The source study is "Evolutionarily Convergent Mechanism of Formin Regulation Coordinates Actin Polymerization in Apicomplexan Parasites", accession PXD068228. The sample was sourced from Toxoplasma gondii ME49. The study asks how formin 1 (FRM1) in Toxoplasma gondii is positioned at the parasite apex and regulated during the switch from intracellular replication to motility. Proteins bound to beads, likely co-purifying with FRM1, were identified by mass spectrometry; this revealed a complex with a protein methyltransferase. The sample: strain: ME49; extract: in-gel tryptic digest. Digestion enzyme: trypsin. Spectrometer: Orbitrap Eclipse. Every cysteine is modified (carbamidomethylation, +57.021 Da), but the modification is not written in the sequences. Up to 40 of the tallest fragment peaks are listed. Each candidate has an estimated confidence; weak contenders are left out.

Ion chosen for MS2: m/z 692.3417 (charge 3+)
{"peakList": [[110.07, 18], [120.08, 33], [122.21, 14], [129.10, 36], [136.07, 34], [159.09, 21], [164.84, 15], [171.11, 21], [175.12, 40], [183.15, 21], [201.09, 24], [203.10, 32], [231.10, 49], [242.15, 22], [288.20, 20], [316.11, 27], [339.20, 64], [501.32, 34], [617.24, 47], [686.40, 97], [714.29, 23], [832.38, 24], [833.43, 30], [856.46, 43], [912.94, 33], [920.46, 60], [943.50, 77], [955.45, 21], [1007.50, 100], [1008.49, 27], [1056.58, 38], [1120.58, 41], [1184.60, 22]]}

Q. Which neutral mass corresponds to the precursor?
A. 2074.003 Da, calculated as (m/z − 1.00728) × 3.

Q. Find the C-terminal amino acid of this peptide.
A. Arginine, R.

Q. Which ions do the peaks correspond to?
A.
m/z 175.12: y1
m/z 201.09: int EA
m/z 203.10: a2
m/z 231.10: b2
m/z 242.15: int LQ
m/z 288.20: y2
m/z 316.11: int AED
m/z 339.20: int PLQ
m/z 501.32: y5
m/z 617.24: b6
m/z 686.40: y7
m/z 714.29: b7
m/z 833.43: y8
m/z 856.46: y9-64
m/z 920.46: y9
m/z 943.50: y10-64
m/z 1007.50: y10
m/z 1056.58: y11-64
m/z 1120.58: y11

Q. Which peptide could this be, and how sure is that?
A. TEAEDAPLQLSSM(+15.99)GQAAALR
Estimated probability: 0.99
Other possibilities: n/a

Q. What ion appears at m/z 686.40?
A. The peak at m/z 686.40 is assigned to y7, which represents the last 7 residues (GQAAALR), charge 1+.

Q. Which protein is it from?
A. RNA recognition motif-containing protein (TGME49_240710, S8FAJ1), residues 718 to 737.

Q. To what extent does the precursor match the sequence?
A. Using the theoretical m/z of 692.3406, one obtains an error of +1.5 ppm.

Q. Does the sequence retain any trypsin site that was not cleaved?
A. No missed sites.